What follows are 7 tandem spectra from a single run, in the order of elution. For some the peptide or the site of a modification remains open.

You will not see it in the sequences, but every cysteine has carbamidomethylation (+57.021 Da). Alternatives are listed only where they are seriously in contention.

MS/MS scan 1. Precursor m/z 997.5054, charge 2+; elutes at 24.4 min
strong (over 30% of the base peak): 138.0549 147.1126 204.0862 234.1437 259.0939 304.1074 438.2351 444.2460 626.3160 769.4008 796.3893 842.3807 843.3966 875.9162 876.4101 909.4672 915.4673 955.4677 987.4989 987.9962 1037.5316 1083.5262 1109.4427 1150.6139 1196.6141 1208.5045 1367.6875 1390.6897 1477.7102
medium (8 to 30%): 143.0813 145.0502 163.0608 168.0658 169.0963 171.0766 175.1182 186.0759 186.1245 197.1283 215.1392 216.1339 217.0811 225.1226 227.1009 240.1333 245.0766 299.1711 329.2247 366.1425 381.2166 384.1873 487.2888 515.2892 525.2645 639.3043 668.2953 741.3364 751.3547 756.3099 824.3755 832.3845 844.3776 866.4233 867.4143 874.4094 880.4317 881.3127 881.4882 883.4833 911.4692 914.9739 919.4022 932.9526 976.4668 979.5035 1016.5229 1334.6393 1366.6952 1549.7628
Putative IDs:
- KISDASGHLQITDTSGFSK with an M+2 precursor: favoured
- KLSDASGHLQITDTSGFSK with an M+2 precursor: outside chance
These differ only by I and L, which have the same mass.
Assigned peaks (first sequence): 147.1126 y1, 234.1437 y2, 381.2166 y3, 438.2351 y4, 525.2645 y5, 626.3160 y6, 741.3364 y7, 842.3807 y8, 955.4677 y9, 1083.5262 y10, 1196.6141 y11, 1390.6897 y13, 1477.7102 y14, 832.3845 y16++, 875.9162 y17++, 329.2247 b3, 444.2460 b4, 515.2892 b5, 796.3893 b8, 909.4672 b9, 1037.5316 b10, 1150.6139 b11, 1366.6952 b13, 216.1339 y2-H2O, 824.3755 y8-H2O, 867.4143 y17-NH3++, 487.2888 a5, 987.4989 prec-H2O++, 987.9962 prec-NH3++, 197.1283 IT-H2O internal, 215.1392 IT internal, 217.0811 TD internal, 876.4101 y17++ isotope, 1367.6875 b13 isotope

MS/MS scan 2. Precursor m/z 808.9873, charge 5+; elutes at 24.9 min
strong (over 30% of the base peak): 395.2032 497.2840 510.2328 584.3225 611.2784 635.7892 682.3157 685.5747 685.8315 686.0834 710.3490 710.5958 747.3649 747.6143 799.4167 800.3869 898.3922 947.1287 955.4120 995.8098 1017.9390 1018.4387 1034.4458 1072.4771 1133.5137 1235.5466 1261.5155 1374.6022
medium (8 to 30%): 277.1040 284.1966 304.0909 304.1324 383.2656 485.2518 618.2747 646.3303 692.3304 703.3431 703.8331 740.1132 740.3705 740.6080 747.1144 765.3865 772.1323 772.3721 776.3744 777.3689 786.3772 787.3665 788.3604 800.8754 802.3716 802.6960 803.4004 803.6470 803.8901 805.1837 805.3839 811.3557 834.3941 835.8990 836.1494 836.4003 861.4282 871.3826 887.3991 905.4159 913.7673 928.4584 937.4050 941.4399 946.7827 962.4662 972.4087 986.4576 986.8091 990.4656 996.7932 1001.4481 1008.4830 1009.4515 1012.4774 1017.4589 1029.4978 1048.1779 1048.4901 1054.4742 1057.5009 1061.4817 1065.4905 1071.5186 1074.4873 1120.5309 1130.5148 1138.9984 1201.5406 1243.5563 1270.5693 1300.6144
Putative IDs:
- HLIQSADENKDGKLSEEEIAQHHEVFVGSEATDYGR with an M+2 precursor: favoured
- HLIQSADEN(+0.98)KDGKLSEEEIAQHHEVFVGSEATDYGR with an M+1 precursor: outside chance
The extra dalton could be deamidation or an isotope peak.
Assigned peaks (first sequence): 395.2032 y3, 510.2328 y4, 611.2784 y5, 682.3157 y6, 811.3557 y7, 898.3922 y8, 955.4120 y9, 1054.4742 y10, 1201.5406 y11, 1300.6144 y12, 1130.5148 y30+++, 765.3865 b7, 1008.4830 b9, 1012.4774 b18++, 913.7673 b24+++, 946.7827 b25+++, 995.8098 b26+++, 937.4050 y9-H2O, 747.3649 b7-H2O, 990.4656 b9-H2O, 710.3490 b13-NH3++, 805.1837 prec-NH3^5, 805.3839 prec-NH3^5 isotope

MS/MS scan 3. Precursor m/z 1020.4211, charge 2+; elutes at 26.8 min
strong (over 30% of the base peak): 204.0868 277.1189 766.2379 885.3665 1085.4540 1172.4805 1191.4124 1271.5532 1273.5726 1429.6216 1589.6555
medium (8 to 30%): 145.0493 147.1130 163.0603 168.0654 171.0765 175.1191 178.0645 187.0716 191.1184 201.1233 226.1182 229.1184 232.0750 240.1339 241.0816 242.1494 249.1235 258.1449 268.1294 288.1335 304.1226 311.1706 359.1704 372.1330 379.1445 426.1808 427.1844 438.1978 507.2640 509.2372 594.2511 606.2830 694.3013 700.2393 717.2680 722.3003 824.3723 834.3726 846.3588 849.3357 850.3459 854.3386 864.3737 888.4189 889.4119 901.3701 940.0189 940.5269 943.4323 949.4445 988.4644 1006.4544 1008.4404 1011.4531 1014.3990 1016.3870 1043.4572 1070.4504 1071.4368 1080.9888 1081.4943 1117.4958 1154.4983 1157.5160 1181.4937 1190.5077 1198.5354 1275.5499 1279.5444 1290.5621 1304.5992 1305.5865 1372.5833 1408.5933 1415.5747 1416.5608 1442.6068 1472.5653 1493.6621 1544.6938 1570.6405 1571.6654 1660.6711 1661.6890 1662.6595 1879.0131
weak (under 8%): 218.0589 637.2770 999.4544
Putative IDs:
- AFCACGTVSAEYQCVCR with an M+1 precursor: secure
Assigned peaks: 175.1191 y1, 594.2511 y4, 722.3003 y5, 885.3665 y6, 1014.3990 y7, 1085.4540 y8, 1172.4805 y9, 1271.5532 y10, 1372.5833 y11, 1429.6216 y12, 1589.6555 y13, 1660.6711 y14, 379.1445 b3, 1571.6654 y13-H2O, 849.3357 b8-H2O, 191.1184 a2, 240.1339 GTV-H2O internal, 258.1449 GTV internal, 850.3459 b8-H2O isotope

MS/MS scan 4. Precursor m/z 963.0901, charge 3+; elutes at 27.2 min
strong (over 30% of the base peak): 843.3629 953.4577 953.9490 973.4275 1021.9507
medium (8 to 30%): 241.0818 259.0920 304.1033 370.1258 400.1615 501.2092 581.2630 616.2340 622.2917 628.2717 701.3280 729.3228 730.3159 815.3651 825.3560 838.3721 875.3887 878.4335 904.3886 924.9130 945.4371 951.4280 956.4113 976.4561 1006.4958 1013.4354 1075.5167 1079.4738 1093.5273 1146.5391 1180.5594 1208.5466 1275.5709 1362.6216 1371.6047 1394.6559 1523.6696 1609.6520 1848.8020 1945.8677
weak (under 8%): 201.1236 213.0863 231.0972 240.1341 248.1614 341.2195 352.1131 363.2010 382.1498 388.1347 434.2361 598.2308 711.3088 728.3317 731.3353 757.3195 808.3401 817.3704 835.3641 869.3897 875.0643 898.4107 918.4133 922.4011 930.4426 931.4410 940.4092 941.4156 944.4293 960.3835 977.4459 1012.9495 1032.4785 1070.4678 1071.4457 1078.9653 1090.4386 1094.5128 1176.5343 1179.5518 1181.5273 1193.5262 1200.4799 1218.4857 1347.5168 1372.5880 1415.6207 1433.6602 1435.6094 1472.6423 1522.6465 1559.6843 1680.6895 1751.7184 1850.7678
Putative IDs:
- DFHTDLNPPPAASSCENKFEGCYTK with an M+2 precursor: secure
Assigned peaks: 248.1614 y2, 628.2717 y5, 757.3195 y6, 904.3886 y7, 1032.4785 y8, 1146.5391 y9, 1275.5709 y10, 1435.6094 y11, 1522.6465 y12, 1609.6520 y13, 1680.6895 y14, 1751.7184 y15, 1848.8020 y16, 924.9130 y16++, 1945.8677 y17, 973.4275 y17++, 1021.9507 y18++, 1078.9653 y19++, 400.1615 b3, 501.2092 b4, 616.2340 b5, 729.3228 b6, 843.3629 b7, 940.4092 b8, 1012.9495 y18-H2O++, 1013.4354 y18-NH3++, 1070.4678 y19-NH3++, 382.1498 b3-H2O, 598.2308 b5-H2O, 711.3088 b6-H2O, 825.3560 b7-H2O, 922.4011 b8-H2O, 1433.6602 b14-NH3, 701.3280 a6, 815.3651 a7, 956.4113 prec-H2O+++, 240.1341 PAA internal, 363.2010 PPPA internal, 941.4156 b8 isotope, 1079.4738 y19++ isotope

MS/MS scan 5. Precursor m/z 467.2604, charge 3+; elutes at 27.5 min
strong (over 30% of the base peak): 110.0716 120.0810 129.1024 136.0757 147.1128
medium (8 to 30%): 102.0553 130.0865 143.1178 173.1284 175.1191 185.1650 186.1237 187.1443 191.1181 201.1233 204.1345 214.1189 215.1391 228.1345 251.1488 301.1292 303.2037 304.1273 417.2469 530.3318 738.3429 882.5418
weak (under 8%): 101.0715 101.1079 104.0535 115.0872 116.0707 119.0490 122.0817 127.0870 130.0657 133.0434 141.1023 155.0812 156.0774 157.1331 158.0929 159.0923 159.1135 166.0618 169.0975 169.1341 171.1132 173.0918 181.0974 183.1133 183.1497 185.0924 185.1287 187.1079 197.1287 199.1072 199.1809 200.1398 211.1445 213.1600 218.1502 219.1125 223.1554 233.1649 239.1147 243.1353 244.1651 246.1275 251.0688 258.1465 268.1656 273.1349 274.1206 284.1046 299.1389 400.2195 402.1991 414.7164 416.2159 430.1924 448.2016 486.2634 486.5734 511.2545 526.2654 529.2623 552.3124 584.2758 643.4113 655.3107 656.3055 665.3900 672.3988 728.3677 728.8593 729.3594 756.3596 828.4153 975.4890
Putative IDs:
- KYYEATILNVGK with an M+1 precursor: secure
Assigned peaks: 147.1128 y1, 204.1345 y2, 303.2037 y3, 417.2469 y4, 530.3318 y5, 643.4113 y6, 584.2758 b4, 655.3107 b5, 756.3596 b6, 129.1024 y1-H2O, 130.0865 y1-NH3, 186.1237 y2-H2O, 187.1079 y2-NH3, 400.2195 y4-NH3, 219.1125 b3-H2O++, 738.3429 b6-H2O, 101.1079 a1, 728.3677 a6, 102.0553 E immonium, 136.0757 Y immonium

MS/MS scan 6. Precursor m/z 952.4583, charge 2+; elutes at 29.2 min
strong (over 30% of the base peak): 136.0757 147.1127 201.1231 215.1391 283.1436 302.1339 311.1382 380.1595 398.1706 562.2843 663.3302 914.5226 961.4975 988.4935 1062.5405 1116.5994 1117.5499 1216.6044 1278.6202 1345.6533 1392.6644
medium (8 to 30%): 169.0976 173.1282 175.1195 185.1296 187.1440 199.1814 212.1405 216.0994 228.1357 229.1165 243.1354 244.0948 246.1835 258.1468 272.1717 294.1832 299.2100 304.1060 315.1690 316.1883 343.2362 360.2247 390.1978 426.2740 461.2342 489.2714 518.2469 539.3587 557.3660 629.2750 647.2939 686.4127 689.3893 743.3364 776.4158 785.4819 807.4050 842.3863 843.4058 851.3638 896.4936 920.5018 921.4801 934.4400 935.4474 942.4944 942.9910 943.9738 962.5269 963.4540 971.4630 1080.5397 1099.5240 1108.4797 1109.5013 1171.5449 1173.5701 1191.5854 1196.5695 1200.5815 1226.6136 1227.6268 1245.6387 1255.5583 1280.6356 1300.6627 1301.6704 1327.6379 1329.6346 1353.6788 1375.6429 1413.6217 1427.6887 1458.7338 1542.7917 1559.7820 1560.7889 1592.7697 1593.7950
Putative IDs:
- YFSINSETGQITTANEK with an M+1 precursor: secure
Assigned peaks: 147.1127 y1, 390.1978 y3, 461.2342 y4, 562.2843 y5, 663.3302 y6, 776.4158 y7, 961.4975 y9, 1062.5405 y10, 1191.5854 y11, 1278.6202 y12, 1392.6644 y13, 1592.7697 y15, 311.1382 b2, 398.1706 b3, 258.1468 y2-H2O, 1173.5701 y11-H2O, 1375.6429 y13-NH3, 380.1595 b3-H2O, 1109.5013 b10-H2O, 283.1436 a2, 316.1883 ITT internal, 136.0757 Y immonium

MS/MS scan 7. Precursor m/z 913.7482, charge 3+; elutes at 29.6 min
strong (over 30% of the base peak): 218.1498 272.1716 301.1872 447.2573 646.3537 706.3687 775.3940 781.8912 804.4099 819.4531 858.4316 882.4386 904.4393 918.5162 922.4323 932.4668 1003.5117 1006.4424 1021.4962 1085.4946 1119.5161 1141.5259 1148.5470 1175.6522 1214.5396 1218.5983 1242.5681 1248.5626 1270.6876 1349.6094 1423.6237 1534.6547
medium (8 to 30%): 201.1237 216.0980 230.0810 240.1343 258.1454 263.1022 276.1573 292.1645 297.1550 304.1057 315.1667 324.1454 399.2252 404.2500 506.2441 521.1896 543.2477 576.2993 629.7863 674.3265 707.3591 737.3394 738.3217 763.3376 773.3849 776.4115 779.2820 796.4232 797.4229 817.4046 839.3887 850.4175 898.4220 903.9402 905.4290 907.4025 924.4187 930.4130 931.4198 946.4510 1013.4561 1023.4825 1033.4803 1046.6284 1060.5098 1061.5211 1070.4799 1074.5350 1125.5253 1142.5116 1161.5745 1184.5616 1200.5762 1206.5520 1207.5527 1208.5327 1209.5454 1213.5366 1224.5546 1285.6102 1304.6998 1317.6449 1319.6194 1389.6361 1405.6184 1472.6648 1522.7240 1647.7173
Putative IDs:
- YKLQYSDDGATFSYYM(+15.99)EAGQSVAK with an M+1 precursor: probable
Assigned peaks: 218.1498 y2, 404.2500 y4, 1349.6094 y12, 292.1645 b2, 898.4220 b7, 1013.4561 b8, 1070.4799 b9, 1141.5259 b10, 1242.5681 b11, 1389.6361 b12, 201.1237 y2-NH3, 258.1454 y5-NH3++, 1285.6102 y12-CH4SO, 1224.5546 b11-H2O, 907.4025 prec-H2O+++

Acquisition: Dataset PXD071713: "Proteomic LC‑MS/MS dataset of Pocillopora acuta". The origin of the sample is Pocillopora acuta. Sample conditions: material: whole larvae (pool of 10); time: stage 4 settler. Cleaved with trypsin. MS instrument: Q Exactive HF | fragmentation: HCD.